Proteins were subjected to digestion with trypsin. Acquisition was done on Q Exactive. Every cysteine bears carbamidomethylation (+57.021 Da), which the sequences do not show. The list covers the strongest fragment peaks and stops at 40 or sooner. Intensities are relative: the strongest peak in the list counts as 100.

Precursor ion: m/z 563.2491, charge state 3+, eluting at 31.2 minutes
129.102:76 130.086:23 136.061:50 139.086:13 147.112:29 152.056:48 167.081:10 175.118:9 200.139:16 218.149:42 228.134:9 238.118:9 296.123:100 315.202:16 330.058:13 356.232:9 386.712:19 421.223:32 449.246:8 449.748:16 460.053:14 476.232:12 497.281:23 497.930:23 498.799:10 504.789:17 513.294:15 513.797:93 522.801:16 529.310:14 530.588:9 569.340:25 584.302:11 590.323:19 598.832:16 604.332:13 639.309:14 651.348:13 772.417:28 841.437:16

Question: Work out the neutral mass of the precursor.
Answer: M = (m/z − 1.00728) × 3 = 1686.725 Da.

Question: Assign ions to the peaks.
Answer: y_1 (147.112) | y_2 (218.149) | y_4 (476.232) | y_5 (604.332) | y_7 (772.417) | y_7++ (386.712) | y_1-H2O (129.102) | y_1-NH3 (130.086) | y_2-H2O (200.139) | y_8-H3PO4 (841.437) | y_8-H3PO4++ (421.223) | y_11-H3PO4++ (598.832) | y_11-NH3++ (639.309) | b_2-H3PO4 (167.081) | b_3-H3PO4 (296.123) | b_6-H3PO4 (651.348) | p-H3PO4+++ (530.588)

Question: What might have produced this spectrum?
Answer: S(ph)PEQVKS(ph)PAKEEAK (99%)

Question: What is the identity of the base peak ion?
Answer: The identity of the m/z 296.123 peak is b_3-H3PO4: the first 3 residues (SPE), charge 1+ after loss of phosphoric acid.

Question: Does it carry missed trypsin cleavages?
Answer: 2 skipped, after K6 and K10.

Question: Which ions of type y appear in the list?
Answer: y1, y2, y4, y5 and y7.